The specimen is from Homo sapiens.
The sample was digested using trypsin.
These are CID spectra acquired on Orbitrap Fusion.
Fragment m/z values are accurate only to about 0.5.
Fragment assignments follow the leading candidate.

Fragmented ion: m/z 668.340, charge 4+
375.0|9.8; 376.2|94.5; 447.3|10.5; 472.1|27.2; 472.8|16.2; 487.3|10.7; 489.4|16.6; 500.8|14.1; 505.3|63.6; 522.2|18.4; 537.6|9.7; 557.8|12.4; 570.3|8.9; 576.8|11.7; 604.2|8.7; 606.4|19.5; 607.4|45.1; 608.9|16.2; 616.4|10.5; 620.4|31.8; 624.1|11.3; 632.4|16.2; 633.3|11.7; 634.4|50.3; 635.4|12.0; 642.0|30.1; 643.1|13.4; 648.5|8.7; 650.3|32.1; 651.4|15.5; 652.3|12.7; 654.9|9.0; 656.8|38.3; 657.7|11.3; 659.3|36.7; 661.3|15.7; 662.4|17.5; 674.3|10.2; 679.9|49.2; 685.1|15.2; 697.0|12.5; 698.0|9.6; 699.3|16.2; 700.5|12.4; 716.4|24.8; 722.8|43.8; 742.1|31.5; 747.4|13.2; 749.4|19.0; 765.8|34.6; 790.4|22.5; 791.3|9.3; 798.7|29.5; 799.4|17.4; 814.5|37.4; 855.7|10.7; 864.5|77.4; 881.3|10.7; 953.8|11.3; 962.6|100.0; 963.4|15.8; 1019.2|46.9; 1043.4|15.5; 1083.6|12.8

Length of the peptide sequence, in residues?
20 residues in total.

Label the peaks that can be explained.
b16 2+ 962.6
y1 376.2
b14 2+ 864.5
y2 505.3
y3 634.4
b17 2+ 1019.2
y12 2+ 814.5
y11 2+ 765.8
b10 2+ 620.4
y10 2+ 716.4
b12 2+ 749.4
b8 2+ 522.2
b8 1043.4
b11 2+ 685.1
y4 747.4
b18 2+ 1083.6
y3 13C 635.4
y2-H2O 487.3

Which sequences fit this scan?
{"VWAHYEEQPVEEVMPVLEEK[TMT6plex]": "99%"}

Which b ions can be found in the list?
b8, b10, b11, b12, b14, b16, b17 and b18.

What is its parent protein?
Staphylococcal nuclease domain-containing protein 1 (SND1, Q7KZF4), residues 657 to 676.

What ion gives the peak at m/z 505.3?
The signal at m/z 505.3 corresponds to y2, namely the last 2 residues (EK), charge 1+.

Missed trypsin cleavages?
There are none.